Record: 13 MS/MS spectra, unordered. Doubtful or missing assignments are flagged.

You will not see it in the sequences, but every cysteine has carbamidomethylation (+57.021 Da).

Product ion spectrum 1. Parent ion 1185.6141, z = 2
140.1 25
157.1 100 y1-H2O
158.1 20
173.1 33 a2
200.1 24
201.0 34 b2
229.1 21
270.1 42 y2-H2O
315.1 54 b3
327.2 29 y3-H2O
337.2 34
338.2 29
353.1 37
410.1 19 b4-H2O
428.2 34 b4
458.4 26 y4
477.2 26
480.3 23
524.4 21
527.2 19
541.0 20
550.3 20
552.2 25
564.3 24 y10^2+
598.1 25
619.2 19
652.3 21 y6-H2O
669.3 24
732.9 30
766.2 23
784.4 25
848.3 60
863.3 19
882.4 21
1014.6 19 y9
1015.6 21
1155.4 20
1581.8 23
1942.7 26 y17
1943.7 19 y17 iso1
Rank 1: SINLPESEDEEIWSALVLGLR
Confidence in the match: high
Formula: C105H168N26O36; Calculated mass: 2369.2115 Da

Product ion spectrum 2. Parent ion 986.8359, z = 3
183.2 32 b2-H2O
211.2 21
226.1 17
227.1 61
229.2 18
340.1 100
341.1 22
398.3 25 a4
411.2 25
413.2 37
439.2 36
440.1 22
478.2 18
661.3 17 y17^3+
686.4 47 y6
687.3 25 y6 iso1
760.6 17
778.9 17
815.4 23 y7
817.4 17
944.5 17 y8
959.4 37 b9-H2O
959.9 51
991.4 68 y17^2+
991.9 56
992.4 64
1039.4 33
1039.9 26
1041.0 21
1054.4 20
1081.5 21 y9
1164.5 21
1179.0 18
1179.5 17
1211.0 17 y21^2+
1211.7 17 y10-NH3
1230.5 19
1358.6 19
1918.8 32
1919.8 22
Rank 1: LSQPLPEIVPAEDIVEM(+15.99)HEEPLMAVR
Confidence in the match: high
Formula: C130H212N32O42S2; Calculated mass: 2957.4878 Da

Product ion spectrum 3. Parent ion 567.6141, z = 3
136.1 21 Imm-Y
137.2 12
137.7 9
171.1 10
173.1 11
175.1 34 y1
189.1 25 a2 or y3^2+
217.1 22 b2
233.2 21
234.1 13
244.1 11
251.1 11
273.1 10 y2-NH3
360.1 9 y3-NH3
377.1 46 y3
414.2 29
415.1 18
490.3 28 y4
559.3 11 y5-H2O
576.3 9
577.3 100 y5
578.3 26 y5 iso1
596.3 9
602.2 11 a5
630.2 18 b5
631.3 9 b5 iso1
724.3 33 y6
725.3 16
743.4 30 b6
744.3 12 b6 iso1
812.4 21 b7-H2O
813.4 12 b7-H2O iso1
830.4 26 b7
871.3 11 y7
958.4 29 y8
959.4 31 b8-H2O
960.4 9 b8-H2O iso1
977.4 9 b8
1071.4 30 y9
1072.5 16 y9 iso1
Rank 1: SEIYHLSFFSISDR
Confidence in the match: very high
Formula: C78H113N19O24; Calculated mass: 1699.8206 Da

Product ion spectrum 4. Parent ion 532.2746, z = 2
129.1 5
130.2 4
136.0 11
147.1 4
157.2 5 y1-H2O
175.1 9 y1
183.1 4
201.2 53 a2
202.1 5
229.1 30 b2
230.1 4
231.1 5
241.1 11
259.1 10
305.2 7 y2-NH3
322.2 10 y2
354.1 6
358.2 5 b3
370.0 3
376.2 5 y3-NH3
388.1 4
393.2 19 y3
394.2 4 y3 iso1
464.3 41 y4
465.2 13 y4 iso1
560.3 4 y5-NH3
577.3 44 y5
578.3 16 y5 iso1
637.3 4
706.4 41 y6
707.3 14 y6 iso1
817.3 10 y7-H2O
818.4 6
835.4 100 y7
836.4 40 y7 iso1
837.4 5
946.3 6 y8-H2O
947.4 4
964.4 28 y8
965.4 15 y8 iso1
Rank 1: VEEELAAFR
Confidence in the match: very high
Formula: C47H74N12O16; Calculated mass: 1062.5346 Da

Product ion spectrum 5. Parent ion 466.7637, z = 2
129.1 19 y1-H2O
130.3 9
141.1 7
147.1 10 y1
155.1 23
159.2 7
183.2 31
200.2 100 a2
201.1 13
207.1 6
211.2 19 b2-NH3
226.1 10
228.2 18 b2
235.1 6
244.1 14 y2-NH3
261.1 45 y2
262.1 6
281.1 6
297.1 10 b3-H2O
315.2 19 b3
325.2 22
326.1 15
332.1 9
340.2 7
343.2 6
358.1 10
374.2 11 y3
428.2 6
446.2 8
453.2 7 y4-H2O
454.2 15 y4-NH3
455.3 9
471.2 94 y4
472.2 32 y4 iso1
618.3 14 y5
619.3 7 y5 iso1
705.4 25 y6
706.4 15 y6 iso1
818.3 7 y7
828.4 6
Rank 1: NLSFPLNK
Confidence in the match: very high
Formula: C43H69N11O12; Calculated mass: 931.5127 Da

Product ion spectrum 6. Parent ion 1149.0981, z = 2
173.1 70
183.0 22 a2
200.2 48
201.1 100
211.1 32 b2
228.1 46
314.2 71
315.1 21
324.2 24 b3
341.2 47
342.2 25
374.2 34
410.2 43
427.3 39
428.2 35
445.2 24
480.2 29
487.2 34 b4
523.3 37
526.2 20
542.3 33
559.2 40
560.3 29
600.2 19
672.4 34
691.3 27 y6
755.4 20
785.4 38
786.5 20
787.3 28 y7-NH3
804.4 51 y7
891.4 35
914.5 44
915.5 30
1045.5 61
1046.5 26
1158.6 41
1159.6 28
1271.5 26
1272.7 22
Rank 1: LPIYSDTIDFISQLSQTDLK
Confidence in the match: high
Formula: C104H165N23O35; Calculated mass: 2296.1838 Da

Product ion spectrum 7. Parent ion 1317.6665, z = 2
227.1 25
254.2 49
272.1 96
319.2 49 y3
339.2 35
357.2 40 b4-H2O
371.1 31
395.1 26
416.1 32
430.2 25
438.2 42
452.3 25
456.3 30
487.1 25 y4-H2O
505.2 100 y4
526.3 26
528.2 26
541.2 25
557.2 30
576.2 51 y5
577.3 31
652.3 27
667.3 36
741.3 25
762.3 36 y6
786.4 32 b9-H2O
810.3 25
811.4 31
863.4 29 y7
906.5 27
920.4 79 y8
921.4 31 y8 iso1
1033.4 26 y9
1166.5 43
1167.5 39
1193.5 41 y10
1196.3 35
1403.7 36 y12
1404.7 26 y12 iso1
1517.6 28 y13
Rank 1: ATTTLGTTGITVNPICIGTWAWGDK
Confidence in the match: high
Formula: C117H184N30O37S; Calculated mass: 2633.3159 Da

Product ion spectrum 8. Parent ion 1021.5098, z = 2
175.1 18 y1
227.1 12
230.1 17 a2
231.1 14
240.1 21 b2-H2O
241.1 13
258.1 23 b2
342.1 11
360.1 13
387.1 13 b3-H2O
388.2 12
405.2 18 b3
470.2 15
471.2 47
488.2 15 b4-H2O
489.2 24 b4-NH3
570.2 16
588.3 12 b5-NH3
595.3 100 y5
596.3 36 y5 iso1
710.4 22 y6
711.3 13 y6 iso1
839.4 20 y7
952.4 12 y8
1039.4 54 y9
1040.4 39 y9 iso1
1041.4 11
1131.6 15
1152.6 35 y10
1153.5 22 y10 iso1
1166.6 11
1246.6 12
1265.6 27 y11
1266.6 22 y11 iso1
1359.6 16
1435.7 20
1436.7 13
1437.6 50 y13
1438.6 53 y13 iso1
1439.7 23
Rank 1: QEFTVGDLLSLEDGYSIR
Confidence in the match: very high
Formula: C90H140N22O32; Calculated mass: 2041.0004 Da

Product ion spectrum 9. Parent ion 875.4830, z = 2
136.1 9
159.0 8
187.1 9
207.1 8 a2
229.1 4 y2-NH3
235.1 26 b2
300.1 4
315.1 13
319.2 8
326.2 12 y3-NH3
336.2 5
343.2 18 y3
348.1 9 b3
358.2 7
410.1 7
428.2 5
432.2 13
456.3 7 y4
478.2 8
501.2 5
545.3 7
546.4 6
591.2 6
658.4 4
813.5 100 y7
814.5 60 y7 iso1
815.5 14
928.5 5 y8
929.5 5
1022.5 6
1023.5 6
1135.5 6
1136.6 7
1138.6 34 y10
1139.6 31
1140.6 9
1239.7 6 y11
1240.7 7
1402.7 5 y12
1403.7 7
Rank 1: YAIYTPLDPFLIPAR
Confidence in the match: very high
Formula: C86H128N18O21; Calculated mass: 1748.9501 Da

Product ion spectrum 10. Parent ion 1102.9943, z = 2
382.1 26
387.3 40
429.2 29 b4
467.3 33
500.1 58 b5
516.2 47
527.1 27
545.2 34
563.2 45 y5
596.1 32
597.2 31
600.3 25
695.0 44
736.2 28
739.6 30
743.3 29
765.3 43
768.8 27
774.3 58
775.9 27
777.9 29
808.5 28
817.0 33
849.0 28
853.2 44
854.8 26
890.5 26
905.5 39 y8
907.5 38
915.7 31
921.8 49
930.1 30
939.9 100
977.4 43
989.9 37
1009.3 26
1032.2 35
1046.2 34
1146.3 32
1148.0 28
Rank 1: DAEIAESNAQAEADQVEAESK
Confidence in the match: low

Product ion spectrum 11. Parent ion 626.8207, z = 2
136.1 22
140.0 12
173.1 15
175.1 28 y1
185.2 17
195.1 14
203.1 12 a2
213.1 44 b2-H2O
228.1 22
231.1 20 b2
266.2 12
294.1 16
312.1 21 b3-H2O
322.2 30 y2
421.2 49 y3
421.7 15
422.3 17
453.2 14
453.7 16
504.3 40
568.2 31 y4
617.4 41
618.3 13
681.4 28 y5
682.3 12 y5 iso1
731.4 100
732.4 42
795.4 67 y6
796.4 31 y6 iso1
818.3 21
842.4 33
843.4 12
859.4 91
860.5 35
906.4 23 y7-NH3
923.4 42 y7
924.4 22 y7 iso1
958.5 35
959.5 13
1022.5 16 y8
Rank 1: ETVQNLM(+15.99)VFR
Confidence in the match: very high
Formula: C54H89N15O17S; Calculated mass: 1251.6282 Da

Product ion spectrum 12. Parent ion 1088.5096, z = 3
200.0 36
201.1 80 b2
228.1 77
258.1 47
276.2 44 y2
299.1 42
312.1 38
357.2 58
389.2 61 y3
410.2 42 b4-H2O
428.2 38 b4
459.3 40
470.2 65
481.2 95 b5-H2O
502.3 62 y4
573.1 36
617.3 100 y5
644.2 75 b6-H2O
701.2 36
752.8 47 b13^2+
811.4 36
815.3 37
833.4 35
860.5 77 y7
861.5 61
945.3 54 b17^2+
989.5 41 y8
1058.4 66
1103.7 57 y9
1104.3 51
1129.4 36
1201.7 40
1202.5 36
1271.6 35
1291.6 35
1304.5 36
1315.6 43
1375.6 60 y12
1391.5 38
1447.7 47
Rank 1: EAVQAYLEDSHFNVDVASNANEGWDILEK
Confidence in the match: high
Formula: C143H211N37O51; Calculated mass: 3262.5055 Da

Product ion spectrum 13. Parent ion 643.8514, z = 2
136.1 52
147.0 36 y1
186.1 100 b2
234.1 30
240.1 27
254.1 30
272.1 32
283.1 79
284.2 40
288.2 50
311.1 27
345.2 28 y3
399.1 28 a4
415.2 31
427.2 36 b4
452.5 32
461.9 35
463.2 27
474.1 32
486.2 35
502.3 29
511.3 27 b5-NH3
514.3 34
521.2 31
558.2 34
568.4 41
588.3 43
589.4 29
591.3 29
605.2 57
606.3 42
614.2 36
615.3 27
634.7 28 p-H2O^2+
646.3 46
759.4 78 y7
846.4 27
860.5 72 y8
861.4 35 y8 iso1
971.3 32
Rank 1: ANLQTGEEVVVK
Confidence in the match: high
Formula: C55H95N15O20; Calculated mass: 1285.6878 Da

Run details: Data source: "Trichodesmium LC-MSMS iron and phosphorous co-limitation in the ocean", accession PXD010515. Material from Trichodesmium erythraeum IMS101 was analysed. Proteins were proteolysed with trypsin. Instrument = Orbitrap Fusion. Fragment masses are of low resolution, good to about 0.5 m/z.